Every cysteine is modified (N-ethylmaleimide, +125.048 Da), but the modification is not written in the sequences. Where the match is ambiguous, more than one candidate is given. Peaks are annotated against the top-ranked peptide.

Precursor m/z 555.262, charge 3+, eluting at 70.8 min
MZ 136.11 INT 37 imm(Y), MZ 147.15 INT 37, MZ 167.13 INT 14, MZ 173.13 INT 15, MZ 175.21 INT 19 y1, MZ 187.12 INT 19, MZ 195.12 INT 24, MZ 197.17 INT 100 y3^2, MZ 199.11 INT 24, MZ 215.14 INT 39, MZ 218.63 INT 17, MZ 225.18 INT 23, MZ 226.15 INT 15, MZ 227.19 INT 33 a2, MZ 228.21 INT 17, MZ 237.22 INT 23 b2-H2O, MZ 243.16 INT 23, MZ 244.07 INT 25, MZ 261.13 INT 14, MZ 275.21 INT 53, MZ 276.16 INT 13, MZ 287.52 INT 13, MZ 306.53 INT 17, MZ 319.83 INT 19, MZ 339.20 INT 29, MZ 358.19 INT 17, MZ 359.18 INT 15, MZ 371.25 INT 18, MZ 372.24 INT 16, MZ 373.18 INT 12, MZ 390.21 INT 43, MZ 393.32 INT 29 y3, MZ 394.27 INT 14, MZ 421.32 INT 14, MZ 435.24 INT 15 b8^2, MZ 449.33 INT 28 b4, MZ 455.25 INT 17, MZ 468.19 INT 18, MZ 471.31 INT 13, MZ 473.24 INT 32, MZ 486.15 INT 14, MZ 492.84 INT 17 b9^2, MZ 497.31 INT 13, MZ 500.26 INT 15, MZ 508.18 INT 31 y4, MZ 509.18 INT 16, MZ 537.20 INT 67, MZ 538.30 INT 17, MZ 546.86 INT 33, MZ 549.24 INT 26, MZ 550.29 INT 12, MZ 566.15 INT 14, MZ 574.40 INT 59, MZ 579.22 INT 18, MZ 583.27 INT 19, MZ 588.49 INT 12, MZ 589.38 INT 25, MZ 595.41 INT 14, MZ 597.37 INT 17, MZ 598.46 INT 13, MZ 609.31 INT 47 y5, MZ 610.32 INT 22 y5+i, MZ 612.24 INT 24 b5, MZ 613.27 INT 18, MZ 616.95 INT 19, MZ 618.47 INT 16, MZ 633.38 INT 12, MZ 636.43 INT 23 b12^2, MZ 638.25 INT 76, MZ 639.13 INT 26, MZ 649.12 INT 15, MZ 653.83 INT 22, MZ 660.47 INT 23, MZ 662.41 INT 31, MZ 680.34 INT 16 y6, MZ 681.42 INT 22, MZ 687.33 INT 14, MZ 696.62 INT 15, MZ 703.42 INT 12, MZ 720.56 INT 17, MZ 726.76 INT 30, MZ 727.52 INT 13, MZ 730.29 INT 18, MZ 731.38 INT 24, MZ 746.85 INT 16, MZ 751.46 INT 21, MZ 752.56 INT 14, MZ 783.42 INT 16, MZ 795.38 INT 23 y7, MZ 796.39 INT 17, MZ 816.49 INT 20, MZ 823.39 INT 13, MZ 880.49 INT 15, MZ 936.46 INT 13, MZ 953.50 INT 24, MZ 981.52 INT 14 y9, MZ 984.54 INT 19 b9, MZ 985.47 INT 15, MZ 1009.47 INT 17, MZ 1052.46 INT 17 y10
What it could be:
- [Acetyl]-VIGHYAGEDATDAFR (confidence 0.85)
PTMs: acetylation on the N-terminus
Elemental formula: C73H106N20O25
Calculated mass: 1662.7638 Da
Bond coverage: 9 of 14
Source protein: Acyl-CoA 6-desaturase (FADS2, O95864)
Taxon: Homo sapiens
Observed mass: 1662.764 Da

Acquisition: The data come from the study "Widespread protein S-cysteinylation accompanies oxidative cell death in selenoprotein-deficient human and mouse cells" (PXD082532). Species listed for the study: Homo sapiens and Mus musculus. In situ TCA precipitation, lysis with NEM thiol blocking, acetone re-precipitation, in-gel trypsin digestion; C18 nanoLC 130-min gradient, Orbitrap Fusion Lumos with FAIMS (-40/-55/-70 V), DDA with HCD and ion-trap MS2. The sample: extract: in-gel tryptic digest. Proteins were digested with trypsin. Mass spectrometer Orbitrap Fusion Lumos, fragmentation HCD. MS2 resolution: low (0.5 m/z tolerance).